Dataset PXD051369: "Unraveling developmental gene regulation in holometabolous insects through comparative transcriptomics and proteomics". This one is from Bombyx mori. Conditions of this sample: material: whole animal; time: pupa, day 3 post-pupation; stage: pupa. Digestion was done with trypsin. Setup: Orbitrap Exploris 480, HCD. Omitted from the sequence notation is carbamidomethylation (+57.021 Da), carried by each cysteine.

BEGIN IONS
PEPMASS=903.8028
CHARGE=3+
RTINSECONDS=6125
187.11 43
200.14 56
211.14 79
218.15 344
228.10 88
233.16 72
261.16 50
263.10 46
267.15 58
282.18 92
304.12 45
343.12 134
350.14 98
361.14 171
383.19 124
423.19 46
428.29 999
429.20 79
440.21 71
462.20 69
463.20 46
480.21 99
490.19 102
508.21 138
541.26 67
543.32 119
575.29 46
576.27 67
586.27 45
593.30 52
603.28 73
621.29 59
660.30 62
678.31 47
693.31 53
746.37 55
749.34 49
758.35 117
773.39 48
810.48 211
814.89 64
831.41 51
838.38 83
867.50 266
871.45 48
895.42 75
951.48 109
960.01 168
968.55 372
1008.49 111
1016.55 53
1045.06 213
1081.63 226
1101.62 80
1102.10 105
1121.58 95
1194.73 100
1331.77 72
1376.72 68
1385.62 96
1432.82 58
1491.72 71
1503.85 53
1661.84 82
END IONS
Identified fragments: 218.15 y2+; 428.29 y4+; 543.32 y5+; 810.48 y8+; 867.50 y9+; 968.55 y10+; 1081.63 y11+; 1331.77 y13+; 1432.82 y14+; 1503.85 y15+; 960.01 y18++; 1016.55 y19++; 1045.06 y20++; 1101.62 y21++; 361.14 b4+; 508.21 b5+; 621.29 b6+; 678.31 b7+; 758.35 b14++; 814.89 b15++; 200.14 y2-H2O+; 228.10 b3-H2O+; 343.12 b4-H2O+; 490.19 b5-H2O+; 603.28 b6-H2O+; 660.30 b7-H2O+; 773.39 b8-H2O+; 749.34 b14-H2O++; 480.21 a5+; 593.30 a6+; 211.14 internal PI; 233.16 internal FL-CO; 261.16 internal FL; 263.10 internal DF; 282.18 internal PIA; 350.14 internal SDF; 383.19 internal PGID
Top hit: GTSDFLGIN(deam)HYATHLITGPGIDPIAK
Conf.: 95%
Other candidates: none found
Modified residues: deamidation on N9
Calculated mass: 2708.3810 Da
Intensity explained: 73%
Backbone bonds with an ion: 16 of 25
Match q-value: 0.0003
Source protein: beta-glucosidase (692627, Q86D78)
Position in protein: 320-345
Measured neutral mass: 2708.387 Da
Residues whose order the peaks leave open: G1-D4, N9-Y11, P19-I21, P23-I24, A25-K26